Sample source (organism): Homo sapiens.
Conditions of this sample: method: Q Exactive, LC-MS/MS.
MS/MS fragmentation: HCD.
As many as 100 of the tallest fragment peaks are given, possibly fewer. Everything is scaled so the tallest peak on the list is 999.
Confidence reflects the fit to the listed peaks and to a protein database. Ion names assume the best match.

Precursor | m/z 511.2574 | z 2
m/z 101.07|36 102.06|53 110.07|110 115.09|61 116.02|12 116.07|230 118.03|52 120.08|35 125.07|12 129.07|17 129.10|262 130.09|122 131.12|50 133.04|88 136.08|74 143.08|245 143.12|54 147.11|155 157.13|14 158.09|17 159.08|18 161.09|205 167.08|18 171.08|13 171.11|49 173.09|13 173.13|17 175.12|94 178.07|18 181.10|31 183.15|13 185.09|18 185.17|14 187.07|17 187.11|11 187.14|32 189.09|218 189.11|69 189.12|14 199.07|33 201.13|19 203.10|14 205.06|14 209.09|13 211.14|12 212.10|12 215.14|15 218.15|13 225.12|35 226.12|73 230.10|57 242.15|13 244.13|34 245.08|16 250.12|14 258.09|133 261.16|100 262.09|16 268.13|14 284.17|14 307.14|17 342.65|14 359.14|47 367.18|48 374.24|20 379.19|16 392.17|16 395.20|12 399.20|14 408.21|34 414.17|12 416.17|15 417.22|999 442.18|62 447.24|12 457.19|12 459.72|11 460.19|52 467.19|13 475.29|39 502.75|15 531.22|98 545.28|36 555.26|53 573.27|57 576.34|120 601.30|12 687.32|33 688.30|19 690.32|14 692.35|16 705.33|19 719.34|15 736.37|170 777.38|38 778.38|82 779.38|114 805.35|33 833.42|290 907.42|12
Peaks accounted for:
147.11 y1
261.16 y2
374.24 y3
475.29 y4
576.34 y5
736.37 y6
833.42 y7
417.22 y7^2+
189.09 b2
129.10 y1-H2O
130.09 y1-NH3
244.13 y2-NH3
719.34 y6-NH3
408.21 y7-H2O^2+
171.08 b2-H2O
268.13 b3-H2O
161.09 a2
185.09 int TT-H2O
187.14 int TI-CO
203.10 int TT
215.14 int TI
230.10 int PC[Carbamidomethyl]-CO
258.09 int PC[Carbamidomethyl]
262.09 int C[Carbamidomethyl]T
359.14 int TPC[Carbamidomethyl]
460.19 int TPC[Carbamidomethyl]T
573.27 int PC[Carbamidomethyl]TTI
687.32 int PC[Carbamidomethyl]TTIN
133.04 imm C(cam)
Suggested sequence: STPC[Carbamidomethyl]TTINK 99%
Chemical formula: C41H72N12O16S; Monoisotopic mass: 1020.4910 Da; Precursor error: +9.0 ppm; Protein match: Acetyl-CoA acetyltransferase, mitochondrial (ACAT1, P24752); Location: 116-124; Protein's organism: Homo sapiens; Measured neutral mass: 1020.500 Da